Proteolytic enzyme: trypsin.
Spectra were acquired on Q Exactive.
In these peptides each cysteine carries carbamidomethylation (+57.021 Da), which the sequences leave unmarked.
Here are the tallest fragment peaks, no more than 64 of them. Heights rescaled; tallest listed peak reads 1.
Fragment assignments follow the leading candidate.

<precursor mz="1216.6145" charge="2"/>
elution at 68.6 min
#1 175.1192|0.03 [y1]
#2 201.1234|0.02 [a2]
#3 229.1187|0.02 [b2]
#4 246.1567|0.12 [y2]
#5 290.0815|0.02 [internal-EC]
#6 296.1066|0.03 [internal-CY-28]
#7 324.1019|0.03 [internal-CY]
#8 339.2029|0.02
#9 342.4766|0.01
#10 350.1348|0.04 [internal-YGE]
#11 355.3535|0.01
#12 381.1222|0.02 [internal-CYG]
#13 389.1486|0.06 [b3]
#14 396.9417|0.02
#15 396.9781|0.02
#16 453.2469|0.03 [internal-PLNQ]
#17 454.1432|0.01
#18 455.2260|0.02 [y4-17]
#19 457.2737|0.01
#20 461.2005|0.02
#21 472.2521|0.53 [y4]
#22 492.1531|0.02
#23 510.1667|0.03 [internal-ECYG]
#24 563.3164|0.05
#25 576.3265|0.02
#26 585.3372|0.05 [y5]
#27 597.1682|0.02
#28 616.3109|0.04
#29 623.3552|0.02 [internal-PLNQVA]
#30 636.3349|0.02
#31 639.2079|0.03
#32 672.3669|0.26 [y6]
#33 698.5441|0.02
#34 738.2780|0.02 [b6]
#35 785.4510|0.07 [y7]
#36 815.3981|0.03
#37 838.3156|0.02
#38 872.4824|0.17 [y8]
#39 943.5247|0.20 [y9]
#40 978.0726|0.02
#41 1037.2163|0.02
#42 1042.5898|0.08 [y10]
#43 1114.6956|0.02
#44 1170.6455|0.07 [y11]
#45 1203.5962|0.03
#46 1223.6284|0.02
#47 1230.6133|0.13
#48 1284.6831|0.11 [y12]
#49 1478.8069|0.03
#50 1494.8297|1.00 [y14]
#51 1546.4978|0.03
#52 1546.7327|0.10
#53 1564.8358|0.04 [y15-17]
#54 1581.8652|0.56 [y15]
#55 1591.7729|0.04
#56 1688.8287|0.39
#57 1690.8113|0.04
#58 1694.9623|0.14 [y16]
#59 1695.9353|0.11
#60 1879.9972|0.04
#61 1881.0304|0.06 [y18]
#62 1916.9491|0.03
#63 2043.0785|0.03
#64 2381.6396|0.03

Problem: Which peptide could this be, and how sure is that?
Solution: {"VECYGELSPLNQVASISIPEAR": "high, 99%"}

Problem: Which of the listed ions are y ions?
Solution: y1, y2, y4, y5, y6, y7, y8, y9, y10, y11, y12, y14, y15, y16 and y18.

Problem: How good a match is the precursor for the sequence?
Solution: The expected m/z is 1216.6099, making the error +3.7 ppm.

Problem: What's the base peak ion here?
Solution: For m/z 1494.8297, the assignment is y14: the last 14 residues (PLNQVASISIPEAR), charge 1+.

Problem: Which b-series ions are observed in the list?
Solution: b2, b3 and b6.